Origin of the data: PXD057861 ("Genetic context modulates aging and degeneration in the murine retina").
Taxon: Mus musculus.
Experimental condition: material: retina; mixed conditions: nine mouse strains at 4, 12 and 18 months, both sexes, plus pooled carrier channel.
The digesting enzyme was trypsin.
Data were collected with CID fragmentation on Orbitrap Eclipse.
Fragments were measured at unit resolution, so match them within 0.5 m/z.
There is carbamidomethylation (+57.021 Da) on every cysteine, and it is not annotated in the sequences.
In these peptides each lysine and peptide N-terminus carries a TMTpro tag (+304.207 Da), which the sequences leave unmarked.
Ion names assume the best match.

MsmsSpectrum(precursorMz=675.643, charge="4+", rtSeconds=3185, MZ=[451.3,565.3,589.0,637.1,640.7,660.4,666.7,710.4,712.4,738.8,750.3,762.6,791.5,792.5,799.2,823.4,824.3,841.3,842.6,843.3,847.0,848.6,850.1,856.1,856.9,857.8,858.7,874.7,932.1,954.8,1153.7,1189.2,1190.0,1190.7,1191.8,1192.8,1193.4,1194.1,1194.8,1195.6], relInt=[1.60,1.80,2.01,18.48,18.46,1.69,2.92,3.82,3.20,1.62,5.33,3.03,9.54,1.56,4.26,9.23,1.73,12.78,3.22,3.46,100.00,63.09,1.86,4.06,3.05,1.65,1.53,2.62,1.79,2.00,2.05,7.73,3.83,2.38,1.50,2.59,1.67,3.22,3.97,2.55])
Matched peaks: 637.1 -> b8(3+) or b5-H2O(2+); 640.7 -> y6(2+); 791.5 -> y4; 710.4 -> b6(2+); 762.6 -> y8(2+); 589.0 -> b4(2+); 792.5 -> y4+i
Sequence: FYKENEGKPENK
How sure: near certain
Next best: none
Mods: only the fixed ones; Theoretical neutral mass: 2698.5436 Da; Bonds covered: 3 of 11; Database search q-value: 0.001; Source protein: Transcription elongation factor A protein-like 5 (Tceal5, Q8CCT4); Position in protein: 4-15; Measured neutral mass: 2698.543 Da; Stretches of unproven order: F1-E4, N5-E6, G7-K8, P9-K12